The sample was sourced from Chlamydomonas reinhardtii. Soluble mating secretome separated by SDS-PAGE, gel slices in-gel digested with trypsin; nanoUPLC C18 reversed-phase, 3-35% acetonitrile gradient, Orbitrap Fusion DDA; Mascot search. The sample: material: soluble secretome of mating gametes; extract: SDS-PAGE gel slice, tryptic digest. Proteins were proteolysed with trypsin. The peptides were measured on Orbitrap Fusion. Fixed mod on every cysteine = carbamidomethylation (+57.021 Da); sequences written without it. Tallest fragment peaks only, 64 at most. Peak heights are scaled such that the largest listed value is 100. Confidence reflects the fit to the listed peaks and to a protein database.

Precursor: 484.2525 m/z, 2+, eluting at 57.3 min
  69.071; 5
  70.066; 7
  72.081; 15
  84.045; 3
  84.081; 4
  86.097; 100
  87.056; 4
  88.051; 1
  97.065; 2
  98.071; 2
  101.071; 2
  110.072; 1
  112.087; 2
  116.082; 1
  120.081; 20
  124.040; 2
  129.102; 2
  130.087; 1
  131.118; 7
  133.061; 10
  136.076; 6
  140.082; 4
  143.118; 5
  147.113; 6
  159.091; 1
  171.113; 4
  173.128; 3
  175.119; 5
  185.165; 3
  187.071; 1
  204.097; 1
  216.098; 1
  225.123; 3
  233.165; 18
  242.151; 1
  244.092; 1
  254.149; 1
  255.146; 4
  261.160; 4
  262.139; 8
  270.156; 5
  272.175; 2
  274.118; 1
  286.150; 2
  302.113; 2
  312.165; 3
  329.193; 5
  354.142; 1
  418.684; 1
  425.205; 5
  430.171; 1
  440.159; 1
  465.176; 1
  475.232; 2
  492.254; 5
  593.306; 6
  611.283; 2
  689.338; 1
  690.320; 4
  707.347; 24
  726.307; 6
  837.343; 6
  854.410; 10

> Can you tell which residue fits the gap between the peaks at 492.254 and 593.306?
Gap 101.052: threonine (T), residue mass 101.048.

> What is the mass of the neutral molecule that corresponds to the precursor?
With 1.00728 as the proton mass, (m/z − 1.00728) × 2 = 966.490 Da.

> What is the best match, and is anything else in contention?
IFNTYGPR, 0.99

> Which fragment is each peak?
{"imm L/I": 86.10, "y6": 707.35, "imm F": 120.08, "a2": 233.17, "y7": 854.41, "imm P": 70.07, "y5": 593.31, "imm Y": 136.08, "y4": 492.25, "y3": 329.19, "y1": 175.12, "b2": 261.16, "imm N": 87.06, "y6-NH3": 690.32, "y2-NH3": 255.15, "y3-NH3": 312.17, "y2": 272.18, "y4-NH3": 475.23, "imm R-NH3": 112.09, "y6-H2O": 689.34, "int(NT)": 216.10}

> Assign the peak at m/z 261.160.
m/z 261.160 is identified as b2, representing the first 2 residues (IF), charge 1+.

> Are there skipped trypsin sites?
No missed cleavages.

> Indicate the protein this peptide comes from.
UDP-glucuronate decarboxylase (CHLRE_03g169400v5, A8IEW6), residues 188 to 195.